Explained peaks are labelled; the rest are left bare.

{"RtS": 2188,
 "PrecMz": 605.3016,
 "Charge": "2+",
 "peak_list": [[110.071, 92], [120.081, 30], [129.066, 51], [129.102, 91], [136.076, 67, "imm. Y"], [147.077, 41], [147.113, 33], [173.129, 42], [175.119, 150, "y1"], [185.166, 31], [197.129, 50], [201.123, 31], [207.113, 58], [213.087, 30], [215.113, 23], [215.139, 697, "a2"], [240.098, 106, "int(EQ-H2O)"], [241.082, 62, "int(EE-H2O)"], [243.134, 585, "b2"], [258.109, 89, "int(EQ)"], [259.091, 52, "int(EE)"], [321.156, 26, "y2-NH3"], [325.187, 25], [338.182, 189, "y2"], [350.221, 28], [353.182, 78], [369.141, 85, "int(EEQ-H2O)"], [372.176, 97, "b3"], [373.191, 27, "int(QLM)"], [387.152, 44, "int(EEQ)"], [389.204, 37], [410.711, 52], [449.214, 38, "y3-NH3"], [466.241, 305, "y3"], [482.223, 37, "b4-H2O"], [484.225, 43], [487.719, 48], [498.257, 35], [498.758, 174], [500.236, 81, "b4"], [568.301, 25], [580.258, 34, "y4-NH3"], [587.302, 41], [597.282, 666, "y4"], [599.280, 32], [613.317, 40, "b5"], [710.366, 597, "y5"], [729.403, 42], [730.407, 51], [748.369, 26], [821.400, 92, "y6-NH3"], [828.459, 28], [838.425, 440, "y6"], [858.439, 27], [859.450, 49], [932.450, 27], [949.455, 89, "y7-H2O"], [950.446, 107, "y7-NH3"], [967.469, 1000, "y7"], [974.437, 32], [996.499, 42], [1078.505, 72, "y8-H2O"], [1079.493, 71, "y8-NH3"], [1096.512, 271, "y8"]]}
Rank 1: LEEQLMQYR
Estimated confidence: 99%
Other candidates: none close
Chemical formula: C52H84N14O17S; Bond coverage: 8 of 8

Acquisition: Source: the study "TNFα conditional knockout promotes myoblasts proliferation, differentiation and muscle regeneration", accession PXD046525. Taxonomy: Mus musculus. The sample: material: primary myoblasts; genotype: floxed control (Tnf flox); time: 2 days differentiation; extract: nuclear protein fraction. Cleaved with trypsin. Note that the data were acquired on Orbitrap Exploris 480 with HCD fragmentation.